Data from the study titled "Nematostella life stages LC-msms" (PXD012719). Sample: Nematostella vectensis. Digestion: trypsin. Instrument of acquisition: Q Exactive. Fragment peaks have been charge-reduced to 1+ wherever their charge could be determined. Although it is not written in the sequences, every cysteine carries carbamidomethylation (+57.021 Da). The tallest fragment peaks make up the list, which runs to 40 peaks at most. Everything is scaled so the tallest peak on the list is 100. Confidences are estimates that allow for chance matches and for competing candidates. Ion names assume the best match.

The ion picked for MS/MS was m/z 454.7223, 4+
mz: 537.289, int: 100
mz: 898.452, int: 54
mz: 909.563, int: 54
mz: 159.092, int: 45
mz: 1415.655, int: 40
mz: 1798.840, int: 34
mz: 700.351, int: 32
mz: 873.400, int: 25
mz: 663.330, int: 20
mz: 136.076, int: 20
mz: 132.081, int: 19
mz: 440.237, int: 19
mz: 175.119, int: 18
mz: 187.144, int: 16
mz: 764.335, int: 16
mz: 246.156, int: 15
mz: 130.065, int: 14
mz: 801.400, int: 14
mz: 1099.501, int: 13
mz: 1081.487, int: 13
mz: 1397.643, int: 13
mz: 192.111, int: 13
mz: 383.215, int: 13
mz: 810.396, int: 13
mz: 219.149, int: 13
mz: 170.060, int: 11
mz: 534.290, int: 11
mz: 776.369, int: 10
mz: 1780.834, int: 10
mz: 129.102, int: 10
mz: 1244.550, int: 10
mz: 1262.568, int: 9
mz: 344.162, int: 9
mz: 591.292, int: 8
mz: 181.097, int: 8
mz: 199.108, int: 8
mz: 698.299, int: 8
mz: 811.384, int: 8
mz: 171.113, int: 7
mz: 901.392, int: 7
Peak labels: [(175.12, "y1"), (246.16, "y2"), (383.22, "y3"), (192.11, "y3²⁺"), (440.24, "y4"), (537.29, "y5"), (700.35, "y6"), (801.40, "y7"), (898.45, "y8"), (1415.66, "y12"), (1397.64, "y12-H2O"), (764.34, "b6-NH3"), (901.39, "b7-NH3"), (1099.50, "b9-NH3"), (1262.57, "b10-NH3"), (171.11, "int(PT-CO)"), (181.10, "int(PT-H2O)"), (199.11, "int(PT)"), (136.08, "imm(Y)"), (159.09, "imm(W)")]
Match: WTIHQDHPTYPGHAR, probability 99%
Mods: none
Chemical formula: C82H114N26O22
Bond coverage: 9 of 14
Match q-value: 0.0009
Measured neutral mass: 1814.860 Da
Stretches of unproven order: W1-I3, H4-H7